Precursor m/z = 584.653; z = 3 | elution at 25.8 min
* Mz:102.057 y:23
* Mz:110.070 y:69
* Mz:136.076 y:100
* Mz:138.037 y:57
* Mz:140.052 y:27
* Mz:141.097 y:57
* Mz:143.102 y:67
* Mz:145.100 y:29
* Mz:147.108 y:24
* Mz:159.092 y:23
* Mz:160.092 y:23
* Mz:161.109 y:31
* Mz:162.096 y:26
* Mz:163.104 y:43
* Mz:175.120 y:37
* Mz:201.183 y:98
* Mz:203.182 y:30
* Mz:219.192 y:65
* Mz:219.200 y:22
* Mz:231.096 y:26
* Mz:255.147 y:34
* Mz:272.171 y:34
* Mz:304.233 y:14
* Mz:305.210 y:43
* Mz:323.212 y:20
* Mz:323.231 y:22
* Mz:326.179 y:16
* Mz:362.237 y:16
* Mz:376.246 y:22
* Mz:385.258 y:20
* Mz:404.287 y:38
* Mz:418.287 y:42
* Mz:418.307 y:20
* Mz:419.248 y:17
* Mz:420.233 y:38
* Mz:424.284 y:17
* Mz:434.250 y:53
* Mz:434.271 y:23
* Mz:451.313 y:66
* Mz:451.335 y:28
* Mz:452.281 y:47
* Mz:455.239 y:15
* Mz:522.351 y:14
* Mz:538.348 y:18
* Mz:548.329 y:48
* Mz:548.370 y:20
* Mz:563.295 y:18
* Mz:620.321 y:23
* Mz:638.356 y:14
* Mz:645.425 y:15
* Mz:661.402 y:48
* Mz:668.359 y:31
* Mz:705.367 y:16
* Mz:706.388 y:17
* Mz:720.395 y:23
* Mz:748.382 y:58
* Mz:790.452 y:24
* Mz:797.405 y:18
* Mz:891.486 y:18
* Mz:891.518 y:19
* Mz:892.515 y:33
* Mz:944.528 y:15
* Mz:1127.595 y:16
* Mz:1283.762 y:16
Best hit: (itraq8)-EEGQITELYIPR
Conf.: 0.99
Bond coverage: 11 of 11
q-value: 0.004
Species: Arachis hypogaea
Observed mass: 1750.937 Da
Specificity: one end was not made by the enzyme
Peak labels: {"y1 +R": 175.120, "y2 +P": 272.171, "y3 +I": 385.258, "y4 +Y": 548.329, "y5 +L": 661.402, "y6 +E": 790.452, "y7 +T": 891.486, "b1 +(itraq8)-E": 434.250, "b2 +E": 563.295, "b3 +G": 620.321, "b4 +Q": 748.382, "y2-17": 255.147, "imm(E)": 102.057, "imm(Y)": 136.076}

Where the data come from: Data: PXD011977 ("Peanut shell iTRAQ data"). Derived from Arachis hypogaea. Sample conditions: run type: fraction series; material: shell; extract: high-pH reversed-phase peptide fraction; itraq channels: mixed treatment conditions. The digestion used trypsin. Recorded on TripleTOF 5600.